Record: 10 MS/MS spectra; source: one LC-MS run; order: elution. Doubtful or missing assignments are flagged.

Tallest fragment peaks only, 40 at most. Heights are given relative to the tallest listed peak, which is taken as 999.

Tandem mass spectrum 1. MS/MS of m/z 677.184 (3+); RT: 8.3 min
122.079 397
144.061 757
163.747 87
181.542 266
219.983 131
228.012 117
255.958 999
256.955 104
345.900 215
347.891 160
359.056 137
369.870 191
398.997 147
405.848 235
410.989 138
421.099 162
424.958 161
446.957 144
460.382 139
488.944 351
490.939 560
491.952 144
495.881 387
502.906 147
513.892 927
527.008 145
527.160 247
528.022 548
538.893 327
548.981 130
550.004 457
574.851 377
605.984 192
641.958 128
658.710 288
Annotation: none
Best hit: not identified

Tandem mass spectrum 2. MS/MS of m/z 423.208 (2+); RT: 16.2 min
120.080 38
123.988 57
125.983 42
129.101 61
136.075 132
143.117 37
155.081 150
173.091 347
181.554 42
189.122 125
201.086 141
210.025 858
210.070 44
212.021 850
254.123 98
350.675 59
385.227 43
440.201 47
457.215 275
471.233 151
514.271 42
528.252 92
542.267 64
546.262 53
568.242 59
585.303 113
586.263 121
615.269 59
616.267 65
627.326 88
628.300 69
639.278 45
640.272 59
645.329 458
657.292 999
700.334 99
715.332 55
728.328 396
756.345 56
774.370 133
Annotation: 189.12 [y2] | 645.33 [y6] | 774.37 [y7] | 201.09 [b2] | 471.23 [b4] | 542.27 [b5] | 657.29 [b6] | 728.33 [b7] | 628.30 [y6-NH3] | 639.28 [b6-H2O] | 640.27 [b6-NH3] | 173.09 [a2] | 514.27 [a5] | 700.33 [a7] | 457.22 [int. NRAD]
Best hit: AENRADAV [very high]
Explained intensity: 51% | Species: Homo sapiens

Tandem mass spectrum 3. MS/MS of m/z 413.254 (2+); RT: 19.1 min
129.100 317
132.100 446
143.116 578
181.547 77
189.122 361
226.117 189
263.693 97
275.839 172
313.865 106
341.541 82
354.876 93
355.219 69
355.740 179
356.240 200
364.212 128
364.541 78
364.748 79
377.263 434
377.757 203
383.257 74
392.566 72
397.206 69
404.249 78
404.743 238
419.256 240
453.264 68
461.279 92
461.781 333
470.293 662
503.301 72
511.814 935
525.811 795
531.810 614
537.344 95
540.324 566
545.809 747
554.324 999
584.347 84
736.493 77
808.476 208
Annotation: none
Best hit: no peptide assigned

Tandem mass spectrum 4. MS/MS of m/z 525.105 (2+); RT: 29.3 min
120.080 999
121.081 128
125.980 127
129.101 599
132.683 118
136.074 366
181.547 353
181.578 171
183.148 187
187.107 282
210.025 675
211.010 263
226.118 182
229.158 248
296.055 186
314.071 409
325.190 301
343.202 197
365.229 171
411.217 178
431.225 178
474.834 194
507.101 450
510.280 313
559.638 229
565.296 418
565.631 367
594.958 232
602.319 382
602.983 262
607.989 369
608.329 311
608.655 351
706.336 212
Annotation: none
Best hit: unidentified

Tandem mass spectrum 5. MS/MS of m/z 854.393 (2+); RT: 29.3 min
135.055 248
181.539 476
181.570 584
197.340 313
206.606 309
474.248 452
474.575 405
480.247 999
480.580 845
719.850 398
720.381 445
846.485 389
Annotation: 480.25 [b5]
Best hit: PPTSPSSPSQMMPHVQ [very low]

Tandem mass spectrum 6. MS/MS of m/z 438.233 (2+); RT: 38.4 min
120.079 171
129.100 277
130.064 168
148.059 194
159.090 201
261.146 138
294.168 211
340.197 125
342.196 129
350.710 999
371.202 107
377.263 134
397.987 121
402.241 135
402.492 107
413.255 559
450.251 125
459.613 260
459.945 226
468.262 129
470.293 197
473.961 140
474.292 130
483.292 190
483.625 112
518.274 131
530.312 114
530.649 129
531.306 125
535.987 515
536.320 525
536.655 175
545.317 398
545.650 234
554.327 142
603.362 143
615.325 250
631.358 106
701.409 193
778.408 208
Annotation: 148.06 [y1] | 261.15 [y2] | 778.41 [y7] | 340.20 [b4] | 468.26 [b5] | 615.33 [b6] | 450.25 [b5-H2O] | 120.08 [immonium F]
Best hit: PGGKQFIE [high]
Explained intensity: 15% | Species: Homo sapiens

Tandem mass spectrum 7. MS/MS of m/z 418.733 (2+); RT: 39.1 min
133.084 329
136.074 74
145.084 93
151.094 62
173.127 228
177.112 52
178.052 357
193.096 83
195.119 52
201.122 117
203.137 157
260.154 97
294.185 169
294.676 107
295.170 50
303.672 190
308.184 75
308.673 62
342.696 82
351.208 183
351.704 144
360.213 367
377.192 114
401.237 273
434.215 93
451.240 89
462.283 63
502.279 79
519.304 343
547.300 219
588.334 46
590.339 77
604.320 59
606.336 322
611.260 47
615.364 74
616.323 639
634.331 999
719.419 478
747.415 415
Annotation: 203.14 [y2] | 377.19 [b3] | 434.22 [b4] | 547.30 [b5] | 634.33 [b6] | 747.42 [b7] | 616.32 [b6-H2O] | 193.10 [a2] | 519.30 [a5] | 606.34 [a6] | 719.42 [a7] | 136.07 [immonium Y]
Best hit: GYRGISLA [high]
Explained intensity: 52% | Species: Homo sapiens

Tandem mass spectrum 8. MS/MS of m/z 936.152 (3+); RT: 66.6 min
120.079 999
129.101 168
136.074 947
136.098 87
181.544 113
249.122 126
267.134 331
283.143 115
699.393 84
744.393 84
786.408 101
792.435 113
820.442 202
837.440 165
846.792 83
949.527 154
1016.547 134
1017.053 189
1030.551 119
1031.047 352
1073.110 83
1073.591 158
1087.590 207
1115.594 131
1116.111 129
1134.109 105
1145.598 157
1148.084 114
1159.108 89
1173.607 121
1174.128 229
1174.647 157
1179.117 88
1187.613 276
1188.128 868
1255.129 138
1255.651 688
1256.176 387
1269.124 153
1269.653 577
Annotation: none
Best hit: unknown

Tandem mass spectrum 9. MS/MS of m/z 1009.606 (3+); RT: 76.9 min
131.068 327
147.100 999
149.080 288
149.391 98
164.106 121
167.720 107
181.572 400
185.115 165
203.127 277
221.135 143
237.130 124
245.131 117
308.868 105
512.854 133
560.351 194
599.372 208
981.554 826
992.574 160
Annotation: none
Best hit: none found

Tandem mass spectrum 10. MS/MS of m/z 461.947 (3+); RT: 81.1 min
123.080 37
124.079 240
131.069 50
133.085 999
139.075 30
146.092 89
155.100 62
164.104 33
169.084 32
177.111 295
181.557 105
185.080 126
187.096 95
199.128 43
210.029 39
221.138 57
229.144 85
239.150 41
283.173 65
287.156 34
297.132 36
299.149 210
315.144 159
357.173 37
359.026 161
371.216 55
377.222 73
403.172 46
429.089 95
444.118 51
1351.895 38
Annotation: none
Best hit: no peptide assigned

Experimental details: Derived from Homo sapiens. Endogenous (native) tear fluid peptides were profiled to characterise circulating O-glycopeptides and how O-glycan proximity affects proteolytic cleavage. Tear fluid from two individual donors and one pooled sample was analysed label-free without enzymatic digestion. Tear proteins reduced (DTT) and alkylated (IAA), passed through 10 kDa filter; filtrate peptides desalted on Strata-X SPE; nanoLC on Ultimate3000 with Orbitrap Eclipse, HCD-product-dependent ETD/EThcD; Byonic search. Sample details: material: tear fluid; extract: endogenous peptides (10 kDa filtrate). These peptides were analyzed without prior protease digestion. Which instrument and fragmentation? Orbitrap Eclipse and HCD.